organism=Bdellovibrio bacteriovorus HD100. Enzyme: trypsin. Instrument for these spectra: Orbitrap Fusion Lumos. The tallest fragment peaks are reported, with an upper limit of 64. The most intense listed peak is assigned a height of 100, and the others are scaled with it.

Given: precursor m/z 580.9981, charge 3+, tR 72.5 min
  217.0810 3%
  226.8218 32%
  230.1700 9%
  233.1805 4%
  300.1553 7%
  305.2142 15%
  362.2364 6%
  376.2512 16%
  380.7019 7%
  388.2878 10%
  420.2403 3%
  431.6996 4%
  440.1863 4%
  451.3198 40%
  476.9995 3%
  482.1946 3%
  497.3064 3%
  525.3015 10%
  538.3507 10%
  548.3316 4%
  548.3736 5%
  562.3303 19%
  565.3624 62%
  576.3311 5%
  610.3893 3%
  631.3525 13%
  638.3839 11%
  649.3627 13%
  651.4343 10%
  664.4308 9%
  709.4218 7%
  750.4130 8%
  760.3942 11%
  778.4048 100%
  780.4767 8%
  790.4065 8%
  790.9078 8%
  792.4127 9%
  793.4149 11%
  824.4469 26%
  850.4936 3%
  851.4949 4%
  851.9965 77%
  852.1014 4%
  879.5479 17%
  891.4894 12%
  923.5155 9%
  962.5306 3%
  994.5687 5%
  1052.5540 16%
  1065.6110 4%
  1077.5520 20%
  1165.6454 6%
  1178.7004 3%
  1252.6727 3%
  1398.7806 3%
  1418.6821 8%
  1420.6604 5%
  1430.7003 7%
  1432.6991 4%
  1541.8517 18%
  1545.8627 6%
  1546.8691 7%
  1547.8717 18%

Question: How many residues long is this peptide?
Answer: 10 amino acid residues.

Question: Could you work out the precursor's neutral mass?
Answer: With 1.00728 as the proton mass, (m/z − 1.00728) × 3 = 1739.972 Da.

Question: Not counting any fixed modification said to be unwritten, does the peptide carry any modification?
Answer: Yes. Present: a TMTpro tag on the N-terminus and a TMTpro tag on K10.

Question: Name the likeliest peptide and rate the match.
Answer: [+304.2071]-AWSELADVNK[+304.2071], 0.99

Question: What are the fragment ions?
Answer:
SE internal: 217.08
LAD internal: 300.16
cleaved tag: 305.21
b1: 376.25
y1: 451.32
y2-NH3: 548.33
b2: 562.33
y2: 565.36
b3-H2O: 631.35
b3: 649.36
y3: 664.43
a4: 750.41
b4-H2O: 760.39
b4: 778.40
y5: 850.49
b5: 891.49
b6: 962.53
b7: 1077.55